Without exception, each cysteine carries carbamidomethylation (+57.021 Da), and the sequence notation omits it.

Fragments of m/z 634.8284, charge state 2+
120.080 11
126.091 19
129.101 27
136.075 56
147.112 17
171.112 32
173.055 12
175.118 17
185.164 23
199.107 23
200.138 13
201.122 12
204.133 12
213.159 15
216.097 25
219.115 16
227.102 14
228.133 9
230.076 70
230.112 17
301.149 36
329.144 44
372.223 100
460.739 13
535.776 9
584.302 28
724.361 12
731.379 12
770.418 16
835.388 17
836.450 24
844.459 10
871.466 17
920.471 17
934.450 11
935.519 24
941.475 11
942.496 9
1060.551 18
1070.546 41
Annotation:
| m/z | ion |
|---|---|
| 171.112 | a(2) |
| 175.118 | y(1) |
| 199.107 | b(2) |
| 535.776 | y(10)^2 |
| 584.302 | y(11)^2 |
| 731.379 | y(7) |
| 844.459 | y(8) |
| 1070.546 | y(10) |
Shortlist:
1. TPPELAADIADR | strong
Chemical formula: C54H89N15O20
Theoretical neutral mass: 1267.6408 Da
Mass error: +1.1 ppm
Matched intensity: 19%
Cleavages seen: 5 of 11
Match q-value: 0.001
Precursor neutral mass: 1267.642 Da
Stretches of unproven order: P3-E4, A6-D11

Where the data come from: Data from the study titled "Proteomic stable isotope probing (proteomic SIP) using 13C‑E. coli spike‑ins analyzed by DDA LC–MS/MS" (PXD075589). Protein cleavage by trypsin. Setup: Orbitrap Fusion, HCD.